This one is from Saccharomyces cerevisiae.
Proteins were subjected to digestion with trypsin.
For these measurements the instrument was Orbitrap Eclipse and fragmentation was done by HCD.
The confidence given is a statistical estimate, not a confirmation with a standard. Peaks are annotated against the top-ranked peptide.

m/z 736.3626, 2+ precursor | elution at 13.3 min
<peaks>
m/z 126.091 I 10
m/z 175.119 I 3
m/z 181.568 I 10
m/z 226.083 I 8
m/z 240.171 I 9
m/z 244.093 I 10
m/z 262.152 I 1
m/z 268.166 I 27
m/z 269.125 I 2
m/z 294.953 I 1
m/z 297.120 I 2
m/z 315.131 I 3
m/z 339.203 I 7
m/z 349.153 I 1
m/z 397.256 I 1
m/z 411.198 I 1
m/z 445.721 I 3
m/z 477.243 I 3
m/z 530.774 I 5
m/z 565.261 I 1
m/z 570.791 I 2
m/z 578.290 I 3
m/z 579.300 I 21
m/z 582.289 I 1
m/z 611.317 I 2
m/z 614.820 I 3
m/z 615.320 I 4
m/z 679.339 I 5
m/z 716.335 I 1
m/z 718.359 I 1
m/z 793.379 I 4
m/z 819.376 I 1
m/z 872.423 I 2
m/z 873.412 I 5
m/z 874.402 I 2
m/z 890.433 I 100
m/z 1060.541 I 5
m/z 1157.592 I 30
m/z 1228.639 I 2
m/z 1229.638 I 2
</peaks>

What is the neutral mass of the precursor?
M = (m/z − 1.00728) × 2 = 1470.711 Da.

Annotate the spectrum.
175.119 y(1)+, 262.152 y(2)+, 477.243 y(4)+, 578.290 y(5)+, 890.433 y(8)+, 445.721 y(8)++, 1060.541 y(9)+, 530.774 y(9)++, 1157.592 y(10)+, 579.300 y(10)++, 1228.639 y(11)+, 614.820 y(11)++, 244.093 b(2)+, 315.131 b(3)+, 582.289 b(5)+, 679.339 b(6)+, 793.379 b(7)+, 872.423 y(8)-H2O+, 873.412 y(8)-NH3+, 570.791 y(10)-NH3++, 226.083 b(2)-H2O+, 297.120 b(3)-H2O+, 565.261 b(5)-NH3+, 240.171 internal PK[+42.0106]-CO, 268.166 internal PK[+42.0106], 339.203 internal APK[+42.0106], 126.091 imm K(ac)-NH3, 615.320 y(11)++ isotope, 1229.638 y(11)+ isotope

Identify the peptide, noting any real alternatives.
ENAPK[+42.0106]PNTTSQSR - very high, 99%

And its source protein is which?
Serine/threonine protein kinase KIN1 (KIN1, P13185), residues 89 to 101.

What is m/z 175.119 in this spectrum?
Ion: y(1)+. m/z: 175.119. Corresponds to the last residue (R), charge 1+.

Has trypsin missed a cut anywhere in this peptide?
Missed cleavages: none.